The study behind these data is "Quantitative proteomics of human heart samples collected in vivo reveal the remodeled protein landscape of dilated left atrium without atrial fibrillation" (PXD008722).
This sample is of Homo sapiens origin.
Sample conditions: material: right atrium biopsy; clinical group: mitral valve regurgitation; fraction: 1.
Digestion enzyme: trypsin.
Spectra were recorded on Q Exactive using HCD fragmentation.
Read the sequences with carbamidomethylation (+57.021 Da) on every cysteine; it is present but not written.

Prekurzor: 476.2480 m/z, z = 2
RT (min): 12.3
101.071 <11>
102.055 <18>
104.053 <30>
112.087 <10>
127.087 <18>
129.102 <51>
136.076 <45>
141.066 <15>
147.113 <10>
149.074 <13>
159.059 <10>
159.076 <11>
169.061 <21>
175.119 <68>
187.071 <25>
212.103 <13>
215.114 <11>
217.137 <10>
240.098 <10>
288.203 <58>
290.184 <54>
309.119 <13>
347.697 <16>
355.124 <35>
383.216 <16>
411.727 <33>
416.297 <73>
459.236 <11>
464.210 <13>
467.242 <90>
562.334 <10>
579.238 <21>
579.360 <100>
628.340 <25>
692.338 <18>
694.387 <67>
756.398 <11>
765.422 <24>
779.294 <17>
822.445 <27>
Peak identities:
y1	175.119
y2	288.203
y3	416.297
y4	579.360
y4^2	290.184
y5	694.387
y5^2	347.697
y6	765.422
y6^2	383.216
y7	822.445
y7^2	411.727
b2	187.071
y4-17	562.334
b2-18	169.061
b3-18	240.098
b4-18	355.124
a1	102.055
a2	159.076
precursor-18^2	467.242
immonium R-17	112.087
immonium Y	136.076
Best match: EGADYKLR - confident
Modifications: none; Precursor error: -0.7 ppm; Backbone bonds with an ion: 7 of 7; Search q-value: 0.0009; Organism: Homo sapiens; Order taken from the database: none